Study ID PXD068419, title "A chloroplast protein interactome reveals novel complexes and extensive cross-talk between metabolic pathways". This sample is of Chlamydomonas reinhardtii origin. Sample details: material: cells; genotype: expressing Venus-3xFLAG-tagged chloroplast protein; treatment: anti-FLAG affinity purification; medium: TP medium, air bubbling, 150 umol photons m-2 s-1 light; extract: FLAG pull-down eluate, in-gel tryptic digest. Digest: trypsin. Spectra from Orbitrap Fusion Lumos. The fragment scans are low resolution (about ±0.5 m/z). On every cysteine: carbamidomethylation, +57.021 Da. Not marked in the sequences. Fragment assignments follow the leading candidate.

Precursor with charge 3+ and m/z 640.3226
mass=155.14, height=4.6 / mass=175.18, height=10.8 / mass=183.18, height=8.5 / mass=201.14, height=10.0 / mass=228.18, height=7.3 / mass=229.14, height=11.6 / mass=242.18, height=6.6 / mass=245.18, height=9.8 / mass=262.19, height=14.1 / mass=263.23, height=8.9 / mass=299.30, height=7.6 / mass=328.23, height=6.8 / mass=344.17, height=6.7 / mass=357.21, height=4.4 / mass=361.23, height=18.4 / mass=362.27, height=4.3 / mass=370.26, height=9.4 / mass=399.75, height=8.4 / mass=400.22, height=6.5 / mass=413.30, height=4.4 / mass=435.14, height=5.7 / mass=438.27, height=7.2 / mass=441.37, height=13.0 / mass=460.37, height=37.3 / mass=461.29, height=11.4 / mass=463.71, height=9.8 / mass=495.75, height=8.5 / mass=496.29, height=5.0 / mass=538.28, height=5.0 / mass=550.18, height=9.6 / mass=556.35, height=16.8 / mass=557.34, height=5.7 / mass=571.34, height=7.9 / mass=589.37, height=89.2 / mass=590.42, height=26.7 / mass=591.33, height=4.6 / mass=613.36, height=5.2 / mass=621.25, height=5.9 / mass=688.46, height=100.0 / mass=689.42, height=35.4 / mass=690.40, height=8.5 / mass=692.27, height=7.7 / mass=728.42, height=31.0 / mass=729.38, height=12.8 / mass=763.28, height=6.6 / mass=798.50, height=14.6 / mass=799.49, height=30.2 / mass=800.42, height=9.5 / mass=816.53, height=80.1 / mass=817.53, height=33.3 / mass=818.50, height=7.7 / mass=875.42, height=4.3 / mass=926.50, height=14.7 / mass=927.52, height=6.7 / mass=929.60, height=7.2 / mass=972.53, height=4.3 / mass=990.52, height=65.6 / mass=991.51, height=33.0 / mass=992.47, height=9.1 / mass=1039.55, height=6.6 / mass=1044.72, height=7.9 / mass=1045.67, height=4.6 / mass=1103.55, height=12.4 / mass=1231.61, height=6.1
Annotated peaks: 175.18 y1, 228.18 b2, 245.18 y2-NH3, 262.19 y2, 299.30 b3, 361.23 y3, 362.27 y3+i, 370.26 b4, 413.30 a5, 438.27 b9^2, 441.37 b5, 460.37 y4, 461.29 y4+i, 495.75 b10^2, 538.28 b6-H2O, 556.35 b6, 557.34 b6+i, 571.34 y5-H2O, 589.37 y5, 590.42 y5+i, 613.36 b7, 688.46 y6, 689.42 y6+i, 728.42 b8, 729.38 b8+i, 798.50 y7-H2O, 799.49 y7-NH3, 800.42 y7-NH3+i, 816.53 y7, 817.53 y7+i, 875.42 b9, 929.60 y8, 972.53 b10-H2O, 990.52 b10, 991.51 b10+i, 1044.72 y9, 1045.67 y9+i, 1103.55 b11, 1231.61 b12
Peptide candidates:
1) KVAAADGDM[+15.9949]DLQVEVVSR | confident, 99%
Modified residues: oxidation on M9; Elemental formula: C79H135N23O30S; Bonds covered: 16 of 17; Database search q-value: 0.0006; Protein: Uncharacterized protein (CHLRE_07g350950v5, A0A2K3DLC4); Taxon: Chlamydomonas reinhardtii; Order taken from the database: K1-V2